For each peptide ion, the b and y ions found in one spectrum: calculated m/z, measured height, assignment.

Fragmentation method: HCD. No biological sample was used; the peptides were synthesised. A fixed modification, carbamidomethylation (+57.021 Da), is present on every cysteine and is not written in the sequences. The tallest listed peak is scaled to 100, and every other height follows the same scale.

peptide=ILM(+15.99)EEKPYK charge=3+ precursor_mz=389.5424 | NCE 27
<peak mz="940.444" i="7"/> y7
<peak mz="793.409" i="31"/> y6
<peak mz="664.366" i="9"/> y5
<peak mz="535.324" i="8"/> y4
<peak mz="527.268" i="100"/> y8 2+
<peak mz="470.726" i="59"/> y7 2+
<peak mz="407.229" i="26"/> y3
<peak mz="397.208" i="1"/> y6 2+
<peak mz="374.211" i="1"/> b3
<peak mz="310.176" i="6"/> y2
<peak mz="227.175" i="5"/> b2
<peak mz="204.118" i="2"/> y3 2+
<peak mz="147.113" i="11"/> y1

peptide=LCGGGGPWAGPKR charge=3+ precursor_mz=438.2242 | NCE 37
<peak mz="1039.543" i="8"/> y11
<peak mz="982.522" i="10"/> y10
<peak mz="925.500" i="7"/> y9
<peak mz="868.479" i="11"/> y8
<peak mz="811.457" i="27"/> y7
<peak mz="714.405" i="46"/> y6
<peak mz="528.325" i="100"/> y5
<peak mz="520.275" i="9"/> y11 2+
<peak mz="491.764" i="5"/> y10 2+
<peak mz="463.254" i="9"/> y9 2+
<peak mz="457.288" i="91"/> y4
<peak mz="434.743" i="10"/> y8 2+
<peak mz="406.232" i="26"/> y7 2+
<peak mz="400.267" i="11"/> y3
<peak mz="357.706" i="6"/> y6 2+
<peak mz="303.214" i="5"/> y2
<peak mz="274.122" i="8"/> b2
<peak mz="264.666" i="3"/> y5 2+
<peak mz="175.119" i="96"/> y1

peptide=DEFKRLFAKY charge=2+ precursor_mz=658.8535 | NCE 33
<peak mz="1135.626" i="9"/> b9
<peak mz="1072.630" i="15"/> y8
<peak mz="1007.531" i="73"/> b8
<peak mz="936.494" i="33"/> b7
<peak mz="925.562" i="12"/> y7
<peak mz="797.467" i="13"/> y6
<peak mz="789.425" i="10"/> b6
<peak mz="676.341" i="14"/> b5
<peak mz="601.340" i="15"/> y9 2+
<peak mz="568.317" i="100"/> b9 2+
<peak mz="536.819" i="17"/> y8 2+
<peak mz="504.269" i="6"/> b8 2+
<peak mz="468.751" i="2"/> b7 2+
<peak mz="463.285" i="2"/> y7 2+
<peak mz="392.145" i="2"/> b3
<peak mz="381.213" i="11"/> y3
<peak mz="310.176" i="33"/> y2
<peak mz="245.077" i="24"/> b2
<peak mz="182.081" i="12"/> y1

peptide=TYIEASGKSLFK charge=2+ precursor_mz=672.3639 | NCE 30
<peak mz="1197.615" i="5"/> b11
<peak mz="1079.609" i="54"/> y10
<peak mz="1050.547" i="3"/> b10
<peak mz="966.525" i="72"/> y9
<peak mz="937.463" i="4"/> b9
<peak mz="837.483" i="52"/> y8
<peak mz="766.446" i="33"/> y7
<peak mz="679.414" i="12"/> y6
<peak mz="621.840" i="10"/> y11 2+
<peak mz="540.308" i="45"/> y10 2+
<peak mz="507.245" i="9"/> b4
<peak mz="494.297" i="8"/> y4
<peak mz="483.766" i="12"/> y9 2+
<peak mz="419.245" i="4"/> y8 2+
<peak mz="378.202" i="18"/> b3
<peak mz="294.181" i="11"/> y2
<peak mz="265.118" i="100"/> b2
<peak mz="147.113" i="22"/> y1

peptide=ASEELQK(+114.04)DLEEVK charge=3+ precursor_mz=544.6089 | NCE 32
<peak mz="1215.658" i="12"/> y9
<peak mz="1102.574" i="21"/> y8
<peak mz="974.515" i="62"/> y7
<peak mz="780.891" i="26"/> y12 2+
<peak mz="737.375" i="12"/> y11 2+
<peak mz="732.377" i="100"/> y6
<peak mz="672.854" i="12"/> y10 2+
<peak mz="658.304" i="7"/> b6
<peak mz="617.350" i="46"/> y5
<peak mz="608.333" i="41"/> y9 2+
<peak mz="551.791" i="16"/> y8 2+
<peak mz="530.246" i="8"/> b5
<peak mz="504.266" i="46"/> y4
<peak mz="487.761" i="26"/> y7 2+
<peak mz="417.162" i="15"/> b4
<peak mz="375.224" i="24"/> y3
<peak mz="288.119" i="7"/> b3
<peak mz="246.181" i="48"/> y2
<peak mz="159.076" i="42"/> b2
<peak mz="147.113" i="56"/> y1

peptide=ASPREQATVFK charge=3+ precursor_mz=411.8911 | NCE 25
<peak mz="581.814" i="12"/> y10 2+
<peak mz="565.334" i="1"/> y5
<peak mz="538.298" i="100"/> y9 2+
<peak mz="494.297" i="3"/> y4
<peak mz="489.772" i="1"/> y8 2+
<peak mz="393.250" i="2"/> y3
<peak mz="294.181" i="6"/> y2
<peak mz="159.076" i="12"/> b2
<peak mz="147.113" i="4"/> y1

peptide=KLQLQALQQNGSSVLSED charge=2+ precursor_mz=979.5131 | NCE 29
<peak mz="1396.754" i="14"/> b13
<peak mz="1165.669" i="27"/> b10
<peak mz="1051.626" i="48"/> b9
<peak mz="923.567" i="87"/> b8
<peak mz="848.473" i="30"/> b16 2+
<peak mz="795.509" i="100"/> b7
<peak mz="748.415" i="17"/> b14 2+
<peak mz="698.881" i="15"/> b13 2+
<peak mz="682.425" i="69"/> b6
<peak mz="655.365" i="21"/> b12 2+
<peak mz="649.304" i="16"/> y6
<peak mz="611.849" i="55"/> b11 2+
<peak mz="611.388" i="47"/> b5
<peak mz="583.338" i="30"/> b10 2+
<peak mz="562.272" i="13"/> y5
<peak mz="526.317" i="15"/> b9 2+
<peak mz="483.329" i="36"/> b4
<peak mz="463.203" i="62"/> y4
<peak mz="370.245" i="23"/> b3
<peak mz="350.119" i="72"/> y3
<peak mz="263.087" i="42"/> y2
<peak mz="134.045" i="12"/> y1

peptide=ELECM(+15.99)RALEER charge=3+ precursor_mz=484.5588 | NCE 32
<peak mz="906.381" i="6"/> b7
<peak mz="661.813" i="10"/> y10 2+
<peak mz="617.325" i="22"/> y5
<peak mz="605.271" i="100"/> y9 2+
<peak mz="546.288" i="31"/> y4
<peak mz="540.750" i="90"/> y8 2+
<peak mz="460.735" i="41"/> y7 2+
<peak mz="433.204" i="49"/> y3
<peak mz="387.217" i="35"/> y6 2+
<peak mz="304.162" i="78"/> y2
<peak mz="243.134" i="10"/> b2
<peak mz="175.119" i="49"/> y1

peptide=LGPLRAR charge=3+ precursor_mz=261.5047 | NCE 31
<peak mz="515.341" i="4"/> y4
<peak mz="402.257" i="2"/> y3
<peak mz="335.211" i="100"/> y6 2+
<peak mz="306.701" i="35"/> y5 2+
<peak mz="258.174" i="9"/> y4 2+
<peak mz="246.156" i="17"/> y2
<peak mz="201.632" i="2"/> y3 2+
<peak mz="175.119" i="32"/> y1
<peak mz="171.113" i="3"/> b2